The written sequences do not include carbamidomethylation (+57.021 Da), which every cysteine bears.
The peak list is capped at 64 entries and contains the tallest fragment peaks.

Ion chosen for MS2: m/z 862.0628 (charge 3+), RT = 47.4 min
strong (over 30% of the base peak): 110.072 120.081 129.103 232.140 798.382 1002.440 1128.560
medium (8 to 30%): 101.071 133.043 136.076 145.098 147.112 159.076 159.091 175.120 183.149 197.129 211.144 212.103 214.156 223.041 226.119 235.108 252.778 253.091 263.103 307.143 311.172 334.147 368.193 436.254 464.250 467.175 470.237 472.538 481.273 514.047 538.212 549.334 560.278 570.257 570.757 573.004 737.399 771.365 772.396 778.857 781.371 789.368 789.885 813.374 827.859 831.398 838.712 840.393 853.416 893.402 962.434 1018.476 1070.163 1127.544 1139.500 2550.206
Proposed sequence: ASFDQLHMVSETVHDVLHACCK (strong)
Theoretical neutral mass: 2583.1668 Da
Precursor error: -0.1 ppm
Bonds covered: 9 of 21
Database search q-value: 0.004
Neutral mass: 2583.167 Da
Peaks accounted for: 147.112 (y1 +K), 307.143 (y2 +C), 467.175 (y3 +C), 538.212 (y4 +A), 1002.440 (y8), 1139.500 (y9 +H), 570.257 (y9^2), 893.402 (y15^2), 1018.476 (y17^2 +LH), 159.076 (b2 +AS), 129.103 (y1-18), 781.371 (b7-18), 840.393 (b15-18^2), 101.071 (Q immonium), 110.072 (H immonium), 120.081 (F immonium), 133.043 (C(cam) immonium), 570.757 (y9^2 M+1)

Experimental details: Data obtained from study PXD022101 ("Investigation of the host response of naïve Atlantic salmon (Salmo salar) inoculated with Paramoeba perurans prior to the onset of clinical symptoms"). This sample is of Salmo salar origin. Sample conditions: material: blood serum. Digestion enzyme: trypsin. Setup: Q Exactive, HCD.